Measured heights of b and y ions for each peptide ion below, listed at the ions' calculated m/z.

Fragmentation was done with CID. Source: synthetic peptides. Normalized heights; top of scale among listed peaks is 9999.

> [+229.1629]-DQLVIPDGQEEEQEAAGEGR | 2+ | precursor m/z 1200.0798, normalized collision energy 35
[345.1971,400] = b1
[418.2045,100] = y4
[473.2557,1600] = b2
[489.2416,200] = y5
[560.2787,600] = y6
[586.3398,3100] = b3
[685.4082,5898] = b4
[689.3213,100] = y7
[798.4922,6298] = b5
[817.3799,500] = y8
[946.4225,500] = y9
[1010.5720,4699] = b7
[1075.4651,500] = y10
[1324.6946,300] = b10
[1389.5876,7402] = y13
[1453.7372,300] = b11
[1504.6146,300] = y14
[1582.7798,400] = b12
[1601.6674,9999] = y15
[1710.8384,100] = b13
[1714.7515,2300] = y16
[1813.8198,700] = y17
[1839.8810,400] = b14
[1910.9181,200] = b15
[1926.9039,200] = y18
[1981.9552,200] = b16

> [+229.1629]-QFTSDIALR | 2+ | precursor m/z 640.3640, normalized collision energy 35
[288.2030,100] = y2
[358.2288,1400] = b1
[359.2401,400] = y3
[472.3242,9501] = y4
[505.2972,700] = b2
[587.3511,200] = y5
[606.3448,500] = b3
[674.3832,300] = y6
[693.3769,300] = b4
[775.4308,800] = y7
[808.4039,9999] = b5
[921.4879,1000] = b6
[922.4993,2400] = y8
[992.5250,1899] = b7
[1105.6091,1000] = b8

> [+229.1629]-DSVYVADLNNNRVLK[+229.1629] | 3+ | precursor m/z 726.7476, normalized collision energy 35
[345.1971,700] = b1
[376.2757,900] = y1
[429.7898,200] = y5++
[432.2292,600] = b2
[486.8112,200] = y6++
[489.3598,1100] = y2
[531.2976,900] = b3
[543.8327,100] = y7++
[588.4282,1000] = y3
[600.3747,9999] = y8++
[657.8882,400] = y9++
[693.4067,400] = y10++
[694.3609,1700] = b4
[742.9410,400] = y11++
[793.4293,1300] = b5
[795.9073,500] = b12++
[824.4726,1100] = y12++
[845.4415,300] = b13++
[864.4664,700] = b6
[874.0068,800] = y13++
[901.9836,700] = b14++
[917.5228,2500] = y14++
[979.4934,5600] = b7
[1086.6581,100] = y7
[1092.5775,300] = b8
[1199.7422,200] = y8
[1206.6204,100] = b9
[1385.8063,100] = y10

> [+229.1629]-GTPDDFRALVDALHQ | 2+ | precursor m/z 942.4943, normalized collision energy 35
[284.1353,400] = y2
[287.1917,100] = b1
[388.2393,800] = b2
[468.2565,1200] = y4
[583.2834,300] = y5
[600.3190,2500] = b4
[601.8220,500] = b9++
[642.8384,300] = y11++
[651.3562,200] = b10++
[682.3519,200] = y6
[700.3519,600] = y12++
[708.8697,5000] = b11++
[715.3460,8700] = b5
[744.3882,1600] = b12++
[748.8782,200] = y13++
[795.4359,200] = y7
[800.9302,3100] = b13++
[862.4144,200] = b6
[866.4730,300] = y8
[869.4597,9999] = b14++
[1018.5155,300] = b7
[1022.5742,200] = y9
[1089.5526,200] = b8
[1169.6426,7699] = y10
[1202.6367,300] = b9
[1284.6696,2099] = y11
[1301.7051,500] = b10
[1399.6964,300] = y12
[1416.7321,3300] = b11
[1487.7692,400] = b12
[1496.7493,800] = y13
[1600.8533,1600] = b13

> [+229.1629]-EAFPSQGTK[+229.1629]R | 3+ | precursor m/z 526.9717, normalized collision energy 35
[175.1190,1612] = y1
[266.6920,323] = y2++
[317.2159,323] = y3++
[345.7266,1129] = y4++
[359.2128,2419] = b1
[409.7559,968] = y5++
[430.2499,3225] = b2
[453.2719,645] = y6++
[501.7983,4033] = y7++
[532.3768,161] = y2
[575.3325,2903] = y8++
[577.3184,9999] = b3
[610.8511,9999] = y9++
[633.4245,323] = y3
[674.3711,1129] = b4
[690.4460,1612] = y4
[702.8980,6772] = b9++
[761.4031,1612] = b5
[818.5046,161] = y5
[889.4617,645] = b6
[905.5366,161] = y6
[1002.5894,1290] = y7
[1047.5309,161] = b8

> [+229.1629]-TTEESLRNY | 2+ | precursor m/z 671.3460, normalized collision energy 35
[296.1241,435] = y2
[331.2179,1305] = b1
[391.1956,1087] = y6++
[432.2656,870] = b2
[452.2252,652] = y3
[506.2407,217] = y8++
[523.7876,9999] = b7++
[561.3082,4782] = b3
[565.3093,1305] = y4
[580.8091,7392] = b8++
[652.3413,5869] = y5
[690.3508,6088] = b4
[777.3828,4130] = b5
[781.3839,4348] = y6
[890.4669,3044] = b6
[910.4265,1305] = y7
[1011.4742,3696] = y8

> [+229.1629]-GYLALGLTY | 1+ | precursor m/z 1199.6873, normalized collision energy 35
[450.2550,1999] = b2
[563.3391,4099] = b3
[634.3762,7402] = b4
[747.4603,6899] = b5
[804.4817,8998] = b6
[917.5658,9999] = b7
[1018.6135,7797] = b8

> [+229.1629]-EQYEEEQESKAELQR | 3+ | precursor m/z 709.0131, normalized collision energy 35
[303.1775,1701] = y2
[308.6743,213] = y5++
[359.2128,2553] = b1
[372.7218,1277] = y6++
[416.2616,3830] = y3
[480.7591,638] = y8++
[487.2714,1701] = b2
[544.7884,1489] = y9++
[545.3042,3403] = y4
[609.3097,2766] = y10++
[616.3413,9999] = y5
[650.3347,2127] = b3
[673.8309,2978] = y11++
[738.3522,425] = y12++
[744.4363,2340] = y6
[779.3773,4680] = b4
[790.8675,1701] = b11++
[819.8839,638] = y13++
[831.4683,4680] = y7
[855.3888,3618] = b12++
[883.9132,638] = y14++
[908.4199,4467] = b5
[911.9308,638] = b13++
[960.5109,3618] = y8
[975.9601,2553] = b14++
[1037.4625,5317] = b6
[1088.5695,638] = y9
[1165.5211,1915] = b7
[1294.5636,1701] = b8
[1381.5957,851] = b9

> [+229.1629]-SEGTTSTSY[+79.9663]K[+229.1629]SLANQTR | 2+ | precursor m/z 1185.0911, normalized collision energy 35
[404.2252,500] = y3
[446.2448,4499] = b2
[503.2663,900] = b3
[518.2681,2600] = y4
[589.3052,5898] = y5
[604.3140,2300] = b4
[695.3581,100] = y9++
[702.3893,2099] = y6
[705.3616,3999] = b5
[789.4213,6298] = y7
[790.8841,1000] = b10++
[792.3937,3300] = b6
[834.4001,1700] = b11++
[890.9421,2099] = b12++
[893.4413,2500] = b7
[926.4607,800] = b13++
[933.9616,1800] = y14++
[962.4724,7797] = y15++
[980.4734,1500] = b8
[983.4822,1300] = b14++
[1047.5115,700] = b15++
[1098.0353,8598] = b16++
[1146.6792,9999] = y8
[1389.7089,1700] = y9
[1476.7410,2400] = y10
[1577.7886,2600] = y11
[1580.7610,3899] = b10
[1664.8207,3401] = y12
[1667.7930,200] = b11
[1765.8683,1100] = y13
[1780.8771,1899] = b12
[1851.9142,1800] = b13
[1866.9160,500] = y14
[1923.9375,2300] = y15
[1965.9570,500] = b14